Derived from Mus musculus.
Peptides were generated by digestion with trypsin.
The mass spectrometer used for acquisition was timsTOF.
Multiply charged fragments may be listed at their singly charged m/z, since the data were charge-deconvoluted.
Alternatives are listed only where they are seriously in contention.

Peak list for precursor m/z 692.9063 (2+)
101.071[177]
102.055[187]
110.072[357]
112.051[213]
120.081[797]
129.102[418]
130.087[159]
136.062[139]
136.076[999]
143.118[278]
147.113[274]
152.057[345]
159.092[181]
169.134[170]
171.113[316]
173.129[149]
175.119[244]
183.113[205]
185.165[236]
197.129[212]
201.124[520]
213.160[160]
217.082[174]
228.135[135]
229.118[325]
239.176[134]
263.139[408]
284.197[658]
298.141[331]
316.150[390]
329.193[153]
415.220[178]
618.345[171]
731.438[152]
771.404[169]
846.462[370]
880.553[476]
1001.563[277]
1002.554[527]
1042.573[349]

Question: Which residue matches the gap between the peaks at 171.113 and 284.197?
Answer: Observed difference: 113.084. Matching residue: leucine or isoleucine (L/I). Residue mass: 113.084.

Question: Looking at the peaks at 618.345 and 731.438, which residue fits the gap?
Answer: It works out to 113.093, which fits leucine or isoleucine (L/I) (residue mass 113.084).

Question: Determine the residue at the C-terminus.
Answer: Lysine [K].

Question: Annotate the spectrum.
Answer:
y_1 147.113
y_6 618.345
y_7 731.438
y_8 846.462
y_10 1002.554
b_2 171.113
b_3 284.197
y_1-H2O 129.102
y_1-NH3 130.087
y_8-NH3++ 415.220
a_2 143.118
int N[+0.9840]LS-H2O 298.141
int N[+0.9840]LS 316.150

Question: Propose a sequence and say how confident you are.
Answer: LGLVGVN[+0.9840]LSLDGVK [99%]

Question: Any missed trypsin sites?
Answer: No, none.

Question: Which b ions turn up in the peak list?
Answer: b2 and b3.

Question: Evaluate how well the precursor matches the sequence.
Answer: The theoretical m/z is 692.9059, which gives an error of +0.5 ppm.

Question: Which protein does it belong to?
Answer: ATP-citrate synthase (Acly, Q91V92), residues 69 to 82.